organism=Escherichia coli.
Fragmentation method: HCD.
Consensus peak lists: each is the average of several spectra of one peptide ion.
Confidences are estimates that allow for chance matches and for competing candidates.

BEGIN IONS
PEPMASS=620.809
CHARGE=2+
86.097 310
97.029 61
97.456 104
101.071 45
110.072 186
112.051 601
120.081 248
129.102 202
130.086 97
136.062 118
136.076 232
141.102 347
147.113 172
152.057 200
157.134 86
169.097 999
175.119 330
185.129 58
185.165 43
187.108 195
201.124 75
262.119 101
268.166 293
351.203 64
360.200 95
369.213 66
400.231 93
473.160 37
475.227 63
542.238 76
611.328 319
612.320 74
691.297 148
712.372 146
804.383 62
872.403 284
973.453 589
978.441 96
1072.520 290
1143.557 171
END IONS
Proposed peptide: PAVTC[Carbamidomethyl]TPNPQR
Assignment confidence: secure
Formula: C51H85N17O17S
Share of listed intensity explained: 54%
Species: Escherichia coli
Order not shown by the fragments: P7-N8, P9-Q10
Fragment ions: 101.07 immonium Q | 141.10 a2 | 169.10 b2 | 175.12 y1 | 201.12 int. VT | 268.17 b3 | 351.20 b4-H2O | 369.21 b4 | 400.23 y3 | 611.33 y5 | 612.32 y5 M+1 | 712.37 y6 | 872.40 y7 | 973.45 y8 | 1072.52 y9 | 1143.56 y10